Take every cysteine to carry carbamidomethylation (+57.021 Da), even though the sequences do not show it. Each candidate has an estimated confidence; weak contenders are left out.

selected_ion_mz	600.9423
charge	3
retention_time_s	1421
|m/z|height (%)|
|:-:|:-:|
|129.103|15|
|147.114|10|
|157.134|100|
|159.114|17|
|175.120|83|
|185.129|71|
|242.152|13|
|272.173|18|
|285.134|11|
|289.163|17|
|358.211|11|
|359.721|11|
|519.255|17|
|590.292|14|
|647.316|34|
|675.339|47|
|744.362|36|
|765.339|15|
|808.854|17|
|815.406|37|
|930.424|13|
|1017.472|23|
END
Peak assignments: y1 = 175.120, y3 = 289.163, y5 = 519.255, y6 = 590.292, y7 = 647.316, y8 = 744.362, y9 = 815.406, y10 = 930.424, y11 = 1017.472, y15 2+ = 765.339, y16 2+ = 808.854, b2 = 185.129, a2 = 157.134
Best candidate: ALSPDYHSDAPGATEGGR
Match confidence: very strong, 99%
Modified residues: none
Error: -1.3 ppm
Matched intensity: 76%
Cleavages seen: 11 of 17
Protein match: Fumarate reductase/succinate dehydrogenase flavoprotein domain protein (Pden_3543, A1B7W9)

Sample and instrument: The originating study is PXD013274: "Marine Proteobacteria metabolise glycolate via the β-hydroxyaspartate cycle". Source organism: Paracoccus denitrificans PD1222. Recorded for this sample: strain: PD1222; material: cells; time: mid-exponential phase; extract: SDS lysate, tryptic peptides (SP3). The sample was digested using trypsin. MS/MS acquired on Q Exactive.